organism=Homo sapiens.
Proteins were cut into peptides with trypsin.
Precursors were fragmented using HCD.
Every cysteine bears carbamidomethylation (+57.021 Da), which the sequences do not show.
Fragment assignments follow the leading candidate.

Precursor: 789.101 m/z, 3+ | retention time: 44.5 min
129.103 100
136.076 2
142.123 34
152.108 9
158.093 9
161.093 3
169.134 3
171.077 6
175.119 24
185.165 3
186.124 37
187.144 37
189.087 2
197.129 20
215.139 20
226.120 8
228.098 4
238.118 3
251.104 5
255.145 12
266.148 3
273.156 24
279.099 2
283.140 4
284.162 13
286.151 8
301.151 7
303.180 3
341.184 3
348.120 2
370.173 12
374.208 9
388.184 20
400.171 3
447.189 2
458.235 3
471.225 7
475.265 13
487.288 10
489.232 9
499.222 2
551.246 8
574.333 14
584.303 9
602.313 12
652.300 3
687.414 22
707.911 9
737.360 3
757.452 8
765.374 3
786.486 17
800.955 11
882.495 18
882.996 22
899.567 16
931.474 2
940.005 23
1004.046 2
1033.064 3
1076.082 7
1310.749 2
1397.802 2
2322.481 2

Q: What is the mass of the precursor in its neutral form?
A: Taking the proton mass 1.00728 off the m/z and then multiplying by 3 gives 2364.281 Da.

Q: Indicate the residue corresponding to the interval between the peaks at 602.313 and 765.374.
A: The separation is 163.061, consistent with tyrosine (Y) at residue mass 163.063.

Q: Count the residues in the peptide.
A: It contains 23 residues.

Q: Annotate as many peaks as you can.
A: a2 = 187.144 | internal-GK = 186.124 | internal-SGK = 273.156 | y1 = 175.119 | y18(2+) = 940.005 | y7 = 687.414 | y17(2+)+i = 882.996 | b2-H2O = 197.129 | internal-SGKD = 388.184 | b2 = 215.139 | y17(2+) = 882.495 | y8 = 786.486 | y9 = 899.567 | y6 = 574.333 | b3-H2O = 284.162 | y5 = 475.265 | internal-SGK-H2O = 255.145 | b6 = 602.313 | y16(2+) = 800.955 | b5 = 487.288 | y4 = 374.208 | y14(2+) = 707.911 | b6-H2O = 584.303 | y1-NH3 = 158.093 | y15(2+) = 757.452 | y3-NH3 = 286.151 | y21(2+) = 1076.082 | internal-GKD = 301.151 | internal-TS-H2O = 171.077 | internal-YS = 251.104 | b4-H2O = 341.184 | y3 = 303.180 | b7 = 765.374 | y5-NH3 = 458.235 | internal-TS-CO = 161.093 | immonium Y = 136.076 | y13-NH3 = 1310.749 | y19(2+) = 1004.046 | y14-NH3 = 1397.802 | internal-TS = 189.087 | internal-DY = 279.099

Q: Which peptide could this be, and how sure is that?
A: ITSGKDYSVSANSRIVIVTAGAR
Match confidence: 99%

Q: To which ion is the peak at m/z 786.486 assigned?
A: The identity of the m/z 786.486 peak is y8: the last 8 residues (VIVTAGAR), charge 1+.

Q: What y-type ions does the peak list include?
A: y1, y3, y4, y5, y6, y7, y8, y9, y14, y15, y16, y17, y18, y19 and y21.

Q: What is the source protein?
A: L-lactate dehydrogenase C chain (LDHC, P07864), residues 77 to 99.